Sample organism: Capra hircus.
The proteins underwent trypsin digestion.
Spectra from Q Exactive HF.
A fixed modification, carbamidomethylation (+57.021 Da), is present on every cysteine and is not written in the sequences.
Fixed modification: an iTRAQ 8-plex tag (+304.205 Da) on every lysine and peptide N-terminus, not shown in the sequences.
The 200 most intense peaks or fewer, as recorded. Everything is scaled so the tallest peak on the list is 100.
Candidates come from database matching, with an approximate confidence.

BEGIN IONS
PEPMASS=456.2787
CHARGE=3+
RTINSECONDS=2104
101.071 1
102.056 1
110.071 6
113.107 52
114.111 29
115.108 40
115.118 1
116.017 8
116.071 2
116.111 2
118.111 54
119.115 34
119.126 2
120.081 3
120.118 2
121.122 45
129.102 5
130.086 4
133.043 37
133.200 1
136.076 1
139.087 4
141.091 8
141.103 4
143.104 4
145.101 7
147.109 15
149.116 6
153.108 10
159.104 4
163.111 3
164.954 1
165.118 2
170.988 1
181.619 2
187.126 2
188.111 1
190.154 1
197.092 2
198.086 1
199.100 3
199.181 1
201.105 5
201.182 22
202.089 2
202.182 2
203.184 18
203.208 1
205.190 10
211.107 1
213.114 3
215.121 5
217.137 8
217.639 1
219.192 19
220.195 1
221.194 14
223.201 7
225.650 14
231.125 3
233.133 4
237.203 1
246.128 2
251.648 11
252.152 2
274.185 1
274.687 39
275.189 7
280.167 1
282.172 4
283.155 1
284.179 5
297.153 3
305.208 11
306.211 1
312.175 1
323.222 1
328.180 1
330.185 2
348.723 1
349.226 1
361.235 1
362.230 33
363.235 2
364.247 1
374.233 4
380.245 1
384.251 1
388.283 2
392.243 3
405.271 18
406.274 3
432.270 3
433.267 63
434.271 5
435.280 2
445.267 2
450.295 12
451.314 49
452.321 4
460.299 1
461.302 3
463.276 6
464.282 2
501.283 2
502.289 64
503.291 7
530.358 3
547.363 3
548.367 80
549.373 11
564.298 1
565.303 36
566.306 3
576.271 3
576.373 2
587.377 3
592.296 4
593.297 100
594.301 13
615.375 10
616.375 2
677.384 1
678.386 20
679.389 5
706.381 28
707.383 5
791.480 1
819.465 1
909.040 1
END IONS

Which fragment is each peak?
- y1, 451.31
- y2, 548.37
- y2++, 274.69
- b1, 362.23
- b2, 433.27
- b3, 593.30
- b4, 706.38
- b5, 819.47
- y2-H2O, 530.36
- a2, 405.27
- a3, 565.30
- a4, 678.39
- immonium C(cam), 133.04
- whole tag, 305.21
- tag reporter, 113.11
- tag reporter, 114.11
- tag reporter, 115.11
- tag reporter, 115.12
- tag reporter, 116.11
- tag reporter, 118.11
- tag reporter, 119.12
- tag reporter, 120.12
- tag reporter, 121.12
- y2++ isotope, 275.19
- whole tag isotope, 306.21
- b1 isotope, 363.24
- a2 isotope, 406.27
- b2 isotope, 434.27
- y1 isotope, 452.32
- y2 isotope, 549.37
- a3 isotope, 566.31
- b3 isotope, 594.30
- a4 isotope, 679.39
- b4 isotope, 707.38

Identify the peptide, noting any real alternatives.
#1 GACLLPK, 99%

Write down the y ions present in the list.
y1 and y2.